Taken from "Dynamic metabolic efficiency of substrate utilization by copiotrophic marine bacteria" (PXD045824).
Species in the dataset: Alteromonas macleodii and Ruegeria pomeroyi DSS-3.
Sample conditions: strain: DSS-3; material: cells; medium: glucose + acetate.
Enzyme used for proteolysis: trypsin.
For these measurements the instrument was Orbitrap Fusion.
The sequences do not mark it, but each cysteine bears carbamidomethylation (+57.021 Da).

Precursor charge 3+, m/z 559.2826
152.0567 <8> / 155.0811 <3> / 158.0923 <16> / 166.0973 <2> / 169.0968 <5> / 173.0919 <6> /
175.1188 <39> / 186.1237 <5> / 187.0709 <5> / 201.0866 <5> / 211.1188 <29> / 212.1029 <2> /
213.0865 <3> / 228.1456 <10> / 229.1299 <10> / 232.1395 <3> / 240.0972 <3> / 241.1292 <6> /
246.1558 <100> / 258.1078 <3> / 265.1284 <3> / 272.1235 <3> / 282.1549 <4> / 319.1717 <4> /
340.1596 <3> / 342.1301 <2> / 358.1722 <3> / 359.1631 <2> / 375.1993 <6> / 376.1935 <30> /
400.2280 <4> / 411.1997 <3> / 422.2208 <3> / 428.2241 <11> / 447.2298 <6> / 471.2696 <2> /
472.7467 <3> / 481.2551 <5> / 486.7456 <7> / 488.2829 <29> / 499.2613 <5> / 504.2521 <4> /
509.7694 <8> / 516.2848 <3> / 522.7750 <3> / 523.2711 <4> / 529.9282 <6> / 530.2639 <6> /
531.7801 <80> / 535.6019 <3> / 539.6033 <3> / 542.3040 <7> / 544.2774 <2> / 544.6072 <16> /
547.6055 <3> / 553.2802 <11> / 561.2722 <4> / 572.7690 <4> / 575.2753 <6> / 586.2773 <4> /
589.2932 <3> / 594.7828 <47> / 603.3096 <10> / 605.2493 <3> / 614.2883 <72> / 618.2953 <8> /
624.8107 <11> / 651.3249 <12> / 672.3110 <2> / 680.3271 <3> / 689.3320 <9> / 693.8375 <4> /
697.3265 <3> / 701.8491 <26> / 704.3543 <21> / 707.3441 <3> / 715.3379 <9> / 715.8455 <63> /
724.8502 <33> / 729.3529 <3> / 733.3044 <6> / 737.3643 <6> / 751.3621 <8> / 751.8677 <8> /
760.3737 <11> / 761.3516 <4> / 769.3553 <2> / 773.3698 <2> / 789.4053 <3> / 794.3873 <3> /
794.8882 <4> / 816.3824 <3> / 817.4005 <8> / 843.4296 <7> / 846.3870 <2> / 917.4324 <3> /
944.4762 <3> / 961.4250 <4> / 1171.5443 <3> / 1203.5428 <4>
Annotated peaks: y(1)+ 175.12, y(2)+ 246.16, y(3)+ 375.20, y(4)+ 488.28, y(5)+ 603.31, y(6)+ 704.35, y(8)++ 481.26, y(9)++ 531.78, y(10)++ 589.29, y(11)++ 624.81, y(12)++ 689.33, y(13)++ 724.85, y(14)+++ 535.60, b(2)+ 228.15, b(4)+ 428.22, b(5)+ 499.26, b(6)+ 614.29, b(7)+ 715.34, b(7)++ 358.17, b(8)+ 816.38, b(9)++ 486.75, b(11)++ 594.78, b(12)++ 651.32, b(13)++ 715.85, b(14)++ 751.36, y(1)-NH3+ 158.09, y(2)-NH3+ 229.13, y(5)-NH3+ 586.28, y(7)-NH3+ 843.43, y(7)-NH3++ 422.22, y(8)-NH3+ 944.48, y(8)-NH3++ 472.75, y(9)-H2O++ 522.78, y(9)-NH3++ 523.27, y(12)-H2O++ 680.33, y(14)-NH3++ 794.39, b(2)-NH3+ 211.12, b(3)-NH3+ 282.15, b(4)-NH3+ 411.20, b(5)-H2O++ 241.13, b(7)-H2O+ 697.33, a(4)+ 400.23, a(5)+ 471.27, precursor-H2O+++ 553.28, internal AE-CO 173.09, internal AD 187.07, internal AE 201.09, internal AEA 272.12, b(14)++ isotope 751.87, y(14)-NH3++ isotope 794.89
Proposed sequence: ARAEADTTRTDLEAR
Confidence: 0.99
Formula: C66H114N24O27; Monoisotopic mass: 1674.8285 Da; Precursor mass error: -1.5 ppm; Share of listed intensity explained: 74%; Backbone bonds with an ion: 14 of 14; Species: Ruegeria pomeroyi; Measured neutral mass: 1674.826 Da